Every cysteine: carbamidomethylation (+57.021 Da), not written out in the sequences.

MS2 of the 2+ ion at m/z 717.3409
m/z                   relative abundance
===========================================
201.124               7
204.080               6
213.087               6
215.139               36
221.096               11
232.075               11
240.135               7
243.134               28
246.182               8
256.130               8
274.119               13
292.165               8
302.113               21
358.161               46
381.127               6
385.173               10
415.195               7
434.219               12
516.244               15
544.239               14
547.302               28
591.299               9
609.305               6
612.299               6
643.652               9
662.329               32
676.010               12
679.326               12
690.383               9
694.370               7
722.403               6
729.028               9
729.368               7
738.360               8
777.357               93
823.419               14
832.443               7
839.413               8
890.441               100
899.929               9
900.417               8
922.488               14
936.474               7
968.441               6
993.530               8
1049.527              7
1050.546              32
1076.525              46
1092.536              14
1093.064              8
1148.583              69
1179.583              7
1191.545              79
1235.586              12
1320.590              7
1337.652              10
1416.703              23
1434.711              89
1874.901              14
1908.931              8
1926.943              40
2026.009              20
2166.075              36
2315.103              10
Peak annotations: 434.219 y3, 547.302 y4, 662.329 y5, 777.357 y6, 890.441 y7, 1076.525 y8, 1191.545 y9, 1320.590 y10, 243.134 b2, 358.161 b3, 544.239 b4, 215.139 a2, 516.244 a4, 274.119 internal DW-CO, 302.113 internal DW, 415.195 internal DWL
Candidates, best first:
  LEDWLDDLCVR, probability 99%
Theoretical neutral mass: 1432.6657 Da
Explained intensity: 46%
Bonds covered: 8 of 10
From protein: Nudix hydrolase domain-containing protein (SMACR_02163, A0A8S8ZYF5)
Location: 8-18
Precursor neutral mass: 1432.667 Da
Residues the ladder does not order: C9-R11

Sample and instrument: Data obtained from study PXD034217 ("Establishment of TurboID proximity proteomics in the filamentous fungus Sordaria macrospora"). The sample is from Sordaria macrospora. Proteins were cut into peptides with trypsin. MS used: Q Exactive HF. Where isotope peaks gave a fragment's charge, it was converted to its singly charged m/z.